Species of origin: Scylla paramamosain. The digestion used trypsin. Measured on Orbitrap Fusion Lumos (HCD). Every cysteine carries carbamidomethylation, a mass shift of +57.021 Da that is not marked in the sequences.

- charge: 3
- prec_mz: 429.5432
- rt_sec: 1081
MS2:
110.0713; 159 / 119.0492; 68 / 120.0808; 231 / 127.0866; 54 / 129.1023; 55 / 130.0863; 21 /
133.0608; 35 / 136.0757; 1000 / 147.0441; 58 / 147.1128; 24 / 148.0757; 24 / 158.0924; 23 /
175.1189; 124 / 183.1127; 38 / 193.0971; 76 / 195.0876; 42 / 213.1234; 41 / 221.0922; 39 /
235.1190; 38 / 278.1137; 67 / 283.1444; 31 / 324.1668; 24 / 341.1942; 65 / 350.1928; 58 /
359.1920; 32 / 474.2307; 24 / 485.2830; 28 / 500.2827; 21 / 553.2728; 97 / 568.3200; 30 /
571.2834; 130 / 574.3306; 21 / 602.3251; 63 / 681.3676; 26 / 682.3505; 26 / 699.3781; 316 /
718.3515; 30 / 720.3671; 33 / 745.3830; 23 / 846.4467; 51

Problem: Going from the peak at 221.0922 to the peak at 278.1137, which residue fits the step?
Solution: Taking the difference yields 57.0215, in agreement with glycine (G), residue mass 57.0215.

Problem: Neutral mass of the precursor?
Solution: M = (m/z − 1.00728) × 3 = 1285.608 Da.

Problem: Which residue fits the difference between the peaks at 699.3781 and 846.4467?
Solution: The step is 147.0686; phenylalanine (F) has residue mass 147.0684 and matches it.

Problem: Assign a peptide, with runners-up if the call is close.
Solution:
#1 YGGYFPSRPDK | firm

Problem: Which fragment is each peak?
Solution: 120.0808: imm. F, 129.1023: y1-H2O, 130.0863: y1-NH3, 136.0757: imm. Y, 147.1128: y1, 193.0971: a2, 221.0922: b2, 278.1137: b3, 341.1942: internal-PSR, 350.1928: y6++, 359.1920: y3, 553.2728: y10-H2O++, 602.3251: y5, 681.3676: y6-H2O, 682.3505: y6-NH3, 699.3781: y6, 846.4467: y7

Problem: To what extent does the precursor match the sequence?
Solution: The computed m/z is 429.5437; the error is therefore -1.1 ppm.

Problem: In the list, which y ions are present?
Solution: y1, y3, y5, y6 and y7.